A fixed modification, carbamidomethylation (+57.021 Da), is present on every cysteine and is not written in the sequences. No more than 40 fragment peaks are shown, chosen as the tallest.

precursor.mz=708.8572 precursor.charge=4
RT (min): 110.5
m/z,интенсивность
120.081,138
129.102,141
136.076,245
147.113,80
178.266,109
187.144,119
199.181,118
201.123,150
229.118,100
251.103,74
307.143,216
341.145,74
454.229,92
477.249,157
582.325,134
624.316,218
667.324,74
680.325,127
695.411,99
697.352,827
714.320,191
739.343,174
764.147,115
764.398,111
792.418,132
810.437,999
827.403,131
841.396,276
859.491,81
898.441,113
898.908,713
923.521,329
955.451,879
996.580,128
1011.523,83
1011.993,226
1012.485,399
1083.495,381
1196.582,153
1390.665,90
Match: DLKPENILLDYQGHIALCDFGLCK - 0.99
Mods: only the fixed ones | Theoretical neutral mass: 2831.3986 Da | Mass error: +0.4 ppm | Explained intensity: 78% | Backbone bonds with an ion: 15 of 23 | Order not shown by the fragments: D1-L2, K3-N6, Y11-Q12, A16-C18, G21-L22
What each peak is: b7 at 810.437 | y16 2+ at 955.451 | b6 at 697.352 | y15 2+ at 898.908 | y9 at 1083.495 | b8 at 923.521 | y14 2+ at 841.396 | Y immonium at 136.076 | y17 2+ at 1011.993 | y5 at 624.316 | y2 at 307.143 | y6 at 739.343 | y4 at 477.249 | y10 at 1196.582 | a2 at 201.123 | y1-H2O at 129.102 | F immonium at 120.081 | b7-H2O at 792.418 | b6-NH3 at 680.325 | b2 at 229.118 | internal PENI at 454.229 | y12 at 1390.665 | y1 at 147.113 | y11 2+ at 667.324 | internal PEN at 341.145

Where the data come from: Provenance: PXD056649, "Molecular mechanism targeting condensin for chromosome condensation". The specimen is from Saccharomyces cerevisiae. Recorded for this sample: material: recombinant full-length Sgo1 with condensin holo-complex; treatment: BS3 crosslinking; extract: gel band, GluC then trypsin digest. Peptides were produced with trypsin as the protease. Instrument | Orbitrap Fusion Lumos.